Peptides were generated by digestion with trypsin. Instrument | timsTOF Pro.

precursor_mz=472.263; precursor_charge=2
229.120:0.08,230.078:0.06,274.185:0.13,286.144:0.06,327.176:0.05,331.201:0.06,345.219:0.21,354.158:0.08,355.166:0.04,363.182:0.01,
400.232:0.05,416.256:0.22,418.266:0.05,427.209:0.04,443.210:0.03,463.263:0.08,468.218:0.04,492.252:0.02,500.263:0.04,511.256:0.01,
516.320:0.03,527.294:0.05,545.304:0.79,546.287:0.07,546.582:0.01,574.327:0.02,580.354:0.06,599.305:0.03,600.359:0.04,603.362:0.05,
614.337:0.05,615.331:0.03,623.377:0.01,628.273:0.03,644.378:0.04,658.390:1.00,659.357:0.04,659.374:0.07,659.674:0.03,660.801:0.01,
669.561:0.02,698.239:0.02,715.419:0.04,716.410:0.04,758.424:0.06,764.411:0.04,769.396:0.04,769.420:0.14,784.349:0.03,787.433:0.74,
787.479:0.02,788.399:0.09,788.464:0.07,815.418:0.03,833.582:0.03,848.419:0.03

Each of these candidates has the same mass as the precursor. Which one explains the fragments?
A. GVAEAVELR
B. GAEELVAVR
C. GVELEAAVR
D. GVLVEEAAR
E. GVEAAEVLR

C - GVELEAAVR.

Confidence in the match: 99%
Assignments:
- 229.120: int(VE)
- 274.185: y2
- 286.144: b3
- 345.219: y3
- 416.256: y4
- 463.263: precursor-H2O^2
- 527.294: y5-H2O
- 545.304: y5
- 599.305: b6
- 658.390: y6
- 769.420: b8
- 787.433: y7